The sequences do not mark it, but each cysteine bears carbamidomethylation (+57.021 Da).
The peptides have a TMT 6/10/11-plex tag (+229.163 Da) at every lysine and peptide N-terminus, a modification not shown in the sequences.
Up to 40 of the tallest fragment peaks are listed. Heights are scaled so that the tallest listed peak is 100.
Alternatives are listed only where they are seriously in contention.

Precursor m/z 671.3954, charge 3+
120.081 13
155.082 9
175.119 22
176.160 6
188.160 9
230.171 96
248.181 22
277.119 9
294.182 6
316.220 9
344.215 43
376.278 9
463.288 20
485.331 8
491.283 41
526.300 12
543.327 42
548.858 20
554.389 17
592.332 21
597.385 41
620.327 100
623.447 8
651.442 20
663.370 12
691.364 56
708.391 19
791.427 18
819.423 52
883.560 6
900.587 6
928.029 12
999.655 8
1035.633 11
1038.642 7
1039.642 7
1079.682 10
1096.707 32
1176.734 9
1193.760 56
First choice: NFEAQPPVKPGLTR (confidence 0.99)
PTMs: only the fixed ones; Molecular formula: C86[13C]8H152N22[15N]2O24; Share of listed intensity explained: 87%; Cleavages seen: 10 of 13; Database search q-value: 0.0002; Observed mass: 2011.164 Da
Labelled peaks:
120.081 13 imm(F)
155.082 9 internal PG
175.119 22 y1
176.160 6 ?
188.160 9 ?
230.171 96 whole tag
248.181 22 ?
277.119 9 internal FE
294.182 6 internal PPV
316.220 9 a1
344.215 43 b1
376.278 9 ?
463.288 20 a2
485.331 8 ?
491.283 41 b2
526.300 12 y5-NH3
543.327 42 y5
548.858 20 y8^2
554.389 17 internal PVK
592.332 21 a3
597.385 41 y9^2
620.327 100 b3
623.447 8 ?
651.442 20 internal PPVK
663.370 12 a4
691.364 56 b4
708.391 19 ?
791.427 18 a5
819.423 52 b5
883.560 6 y6-NH3
900.587 6 y6
928.029 12 ?
999.655 8 y7
1035.633 11 ?
1038.642 7 ?
1039.642 7 ?
1079.682 10 y8-NH3
1096.707 32 y8
1176.734 9 y9-NH3
1193.760 56 y9

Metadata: Source organism: Rattus norvegicus. Sample conditions: material: whole brain. Digested with trypsin. Spectra were recorded on Orbitrap Fusion using HCD fragmentation.